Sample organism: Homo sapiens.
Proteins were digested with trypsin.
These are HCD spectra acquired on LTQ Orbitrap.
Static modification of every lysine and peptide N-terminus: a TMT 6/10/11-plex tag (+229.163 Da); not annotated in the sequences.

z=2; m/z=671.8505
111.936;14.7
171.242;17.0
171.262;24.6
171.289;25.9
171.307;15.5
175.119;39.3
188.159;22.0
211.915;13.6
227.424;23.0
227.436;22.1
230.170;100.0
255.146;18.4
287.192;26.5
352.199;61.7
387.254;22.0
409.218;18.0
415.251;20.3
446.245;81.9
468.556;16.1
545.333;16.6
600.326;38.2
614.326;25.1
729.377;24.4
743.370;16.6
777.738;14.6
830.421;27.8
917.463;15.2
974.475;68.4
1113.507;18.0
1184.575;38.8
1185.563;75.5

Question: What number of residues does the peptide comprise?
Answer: Number of residues: 11.

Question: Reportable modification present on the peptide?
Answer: Nope.

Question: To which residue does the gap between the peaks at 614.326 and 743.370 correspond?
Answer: For a gap of 129.044, the match is glutamate (E), with residue mass 129.043.

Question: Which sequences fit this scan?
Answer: GQGQETSGPPR, very high

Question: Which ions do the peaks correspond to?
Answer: 230.170 -> intact tag; 974.475 -> b8; 352.199 -> y3-NH3; 175.119 -> y1; 600.326 -> b4; 830.421 -> b6; 287.192 -> b1; 614.326 -> y6; 729.377 -> b5; 387.254 -> a2; 415.251 -> b2; 255.146 -> y2-NH3; 409.218 -> y4-NH3; 743.370 -> y7

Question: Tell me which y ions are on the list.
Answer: y1, y6 and y7.